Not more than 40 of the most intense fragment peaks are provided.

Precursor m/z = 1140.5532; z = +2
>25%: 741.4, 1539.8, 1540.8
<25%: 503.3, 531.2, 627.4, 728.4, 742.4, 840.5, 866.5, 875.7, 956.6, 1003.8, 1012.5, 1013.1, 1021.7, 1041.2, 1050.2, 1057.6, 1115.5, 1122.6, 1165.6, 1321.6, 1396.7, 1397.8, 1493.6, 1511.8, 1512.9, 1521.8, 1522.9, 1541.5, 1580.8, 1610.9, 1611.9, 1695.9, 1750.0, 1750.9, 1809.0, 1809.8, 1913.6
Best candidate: EEFTYVDPEITDITPTQGPK
Chance of being right: 90%
PTMs: none | Formula: C102H154N22O37 | Precursor error: +3.2 ppm | Matched intensity: 30% | Backbone bonds with an ion: 7 of 19 | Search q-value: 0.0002 | Precursor neutral mass: 2279.092 Da | Order not fixed by the main ion series: E1-Y5, P8-I10, D12-I13, P15-K20
Peak annotations: 741.4 = a6+, 1396.7 = y13+, 1511.8 = y14+, 1397.8 = y13+ iso1, 1512.9 = y14+ iso1, 956.6 = y9+, 1057.6 = y10+, 728.4 = y7+, 1493.6 = y14-H2O+, 866.5 = b7-H2O+, 627.4 = y6+, 1611.9 = y15+ iso1, 1610.9 = y15+

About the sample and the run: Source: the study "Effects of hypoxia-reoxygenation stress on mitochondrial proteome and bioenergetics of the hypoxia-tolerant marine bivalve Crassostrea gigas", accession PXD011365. This sample is of Magallana gigas origin. The proteins were cleaved with trypsin. The fragment scans are low resolution (about ±0.5 m/z).